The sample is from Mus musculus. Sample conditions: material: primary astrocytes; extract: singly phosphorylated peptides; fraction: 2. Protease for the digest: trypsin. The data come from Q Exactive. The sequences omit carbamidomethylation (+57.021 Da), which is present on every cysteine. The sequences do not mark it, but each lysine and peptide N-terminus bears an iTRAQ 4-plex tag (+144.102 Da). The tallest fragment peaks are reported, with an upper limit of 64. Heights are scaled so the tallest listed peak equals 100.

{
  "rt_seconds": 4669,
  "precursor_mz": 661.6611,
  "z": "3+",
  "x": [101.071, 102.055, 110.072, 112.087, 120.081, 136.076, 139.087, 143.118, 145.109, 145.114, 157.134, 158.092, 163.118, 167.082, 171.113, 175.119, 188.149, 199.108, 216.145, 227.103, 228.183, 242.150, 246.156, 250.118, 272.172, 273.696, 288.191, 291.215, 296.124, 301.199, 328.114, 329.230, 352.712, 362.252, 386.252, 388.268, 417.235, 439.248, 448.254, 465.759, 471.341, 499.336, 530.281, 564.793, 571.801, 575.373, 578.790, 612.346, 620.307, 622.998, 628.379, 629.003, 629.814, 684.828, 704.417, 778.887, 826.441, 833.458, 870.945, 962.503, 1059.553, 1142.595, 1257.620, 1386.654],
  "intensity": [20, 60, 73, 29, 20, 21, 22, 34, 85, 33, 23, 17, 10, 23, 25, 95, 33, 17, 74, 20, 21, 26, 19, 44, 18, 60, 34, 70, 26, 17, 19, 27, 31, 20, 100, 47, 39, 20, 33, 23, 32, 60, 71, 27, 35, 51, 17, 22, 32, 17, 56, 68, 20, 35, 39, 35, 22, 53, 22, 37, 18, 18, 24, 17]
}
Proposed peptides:
1. ALGLEES(+79.97)PEEEGKAR (confidence 99%)
Chemical formula: C75[13C]6H136N21[15N]2O32P; Precursor error: +0.7 ppm; Bond coverage: 12 of 14; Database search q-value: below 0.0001; Protein's organism: Mus musculus; Precursor neutral mass: 1981.961 Da; Residues whose order the peaks leave open: E6-S7, G12-K13
Interpreted peaks: 175.119 = y1; 246.156 = y2; 575.373 = y4; 288.191 = y4^2+; 704.417 = y5; 352.712 = y5^2+; 833.458 = y6; 417.235 = y6^2+; 962.503 = y7; 1059.553 = y8; 530.281 = y8^2+; 216.145 = b1; 329.230 = b2; 386.252 = b3; 499.336 = b4; 628.379 = b5; 158.092 = y1-NH3; 564.793 = y9-H3PO4^2+; 1257.620 = y10-H3PO4; 1386.654 = y11-H3PO4; 778.887 = y13-H3PO4^2+; 826.441 = b7-H3PO4; 188.149 = a1; 471.341 = a4; 629.003 = precursor-H3PO4^3+; 143.118 = internal LG-CO; 171.113 = internal LG; 199.108 = internal PE-CO; 227.103 = internal PE; 102.055 = immonium E; 112.087 = immonium R-NH3; 145.109 = whole tag